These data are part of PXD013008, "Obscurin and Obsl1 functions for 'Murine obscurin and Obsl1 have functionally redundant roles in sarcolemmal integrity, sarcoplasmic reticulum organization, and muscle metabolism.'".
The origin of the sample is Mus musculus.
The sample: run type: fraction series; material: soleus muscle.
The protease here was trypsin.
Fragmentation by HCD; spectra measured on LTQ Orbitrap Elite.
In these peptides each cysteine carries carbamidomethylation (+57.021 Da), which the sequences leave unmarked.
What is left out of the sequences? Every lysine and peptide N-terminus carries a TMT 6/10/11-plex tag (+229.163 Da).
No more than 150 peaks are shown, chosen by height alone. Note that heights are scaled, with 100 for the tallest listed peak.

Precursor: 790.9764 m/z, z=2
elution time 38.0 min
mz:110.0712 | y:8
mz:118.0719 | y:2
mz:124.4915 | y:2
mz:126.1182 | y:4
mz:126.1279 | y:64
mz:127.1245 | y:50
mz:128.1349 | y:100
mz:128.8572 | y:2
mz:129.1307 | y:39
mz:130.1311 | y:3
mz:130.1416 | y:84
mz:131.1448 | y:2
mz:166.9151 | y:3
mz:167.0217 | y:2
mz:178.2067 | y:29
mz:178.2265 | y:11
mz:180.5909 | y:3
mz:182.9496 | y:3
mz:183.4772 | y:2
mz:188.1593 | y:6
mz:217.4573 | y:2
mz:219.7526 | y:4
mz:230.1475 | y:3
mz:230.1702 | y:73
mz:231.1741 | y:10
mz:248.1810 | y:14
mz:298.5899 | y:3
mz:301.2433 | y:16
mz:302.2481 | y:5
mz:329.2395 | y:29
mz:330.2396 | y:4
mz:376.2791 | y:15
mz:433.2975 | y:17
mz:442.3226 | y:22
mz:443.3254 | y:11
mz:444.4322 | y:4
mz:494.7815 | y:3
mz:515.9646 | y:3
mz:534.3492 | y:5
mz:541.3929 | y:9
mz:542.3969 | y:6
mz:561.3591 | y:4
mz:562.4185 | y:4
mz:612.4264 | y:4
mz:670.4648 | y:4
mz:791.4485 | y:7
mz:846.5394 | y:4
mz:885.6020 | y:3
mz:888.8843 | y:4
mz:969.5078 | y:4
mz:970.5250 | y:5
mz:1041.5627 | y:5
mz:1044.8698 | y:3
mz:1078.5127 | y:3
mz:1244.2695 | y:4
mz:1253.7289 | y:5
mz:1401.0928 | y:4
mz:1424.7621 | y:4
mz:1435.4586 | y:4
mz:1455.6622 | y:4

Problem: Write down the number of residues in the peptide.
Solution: 11 amino acid residues.

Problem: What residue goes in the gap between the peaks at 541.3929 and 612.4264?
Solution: The residue matching the gap of 71.0335 is alanine (A), residue mass 71.0371.

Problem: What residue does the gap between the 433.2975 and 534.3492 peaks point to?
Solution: It works out to 101.0517, which fits threonine (T) (residue mass 101.0477).

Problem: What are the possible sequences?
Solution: {"VLVAGQYSTGK": 0.99}

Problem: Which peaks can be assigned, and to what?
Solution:
- tag reporter, 128.1349
- tag reporter, 130.1416
- intact tag, 230.1702
- tag reporter, 126.1279
- tag reporter, 127.1245
- tag reporter, 129.1307
- b1+, 329.2395
- b2+, 442.3226
- y2+, 433.2975
- a1+, 301.2433
- y1+, 376.2791
- b2+ isotope, 443.3254
- intact tag isotope, 231.1741
- b3+, 541.3929
- b3+ isotope, 542.3969
- a1+ isotope, 302.2481
- y3+, 534.3492
- b1+ isotope, 330.2396
- y7+, 969.5078
- tag reporter, 126.1182
- b4+, 612.4264
- tag reporter, 130.1311
- tag reporter, 131.1448

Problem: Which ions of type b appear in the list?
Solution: b1, b2, b3 and b4.

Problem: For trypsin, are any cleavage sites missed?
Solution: No missed sites.

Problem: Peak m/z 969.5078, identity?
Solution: The annotation at m/z 969.5078 is y7+, which stands for the last 7 residues (GQYSTGK), charge 1+.

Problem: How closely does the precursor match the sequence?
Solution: By calculation the m/z is 790.9742, which means an error of +2.7 ppm.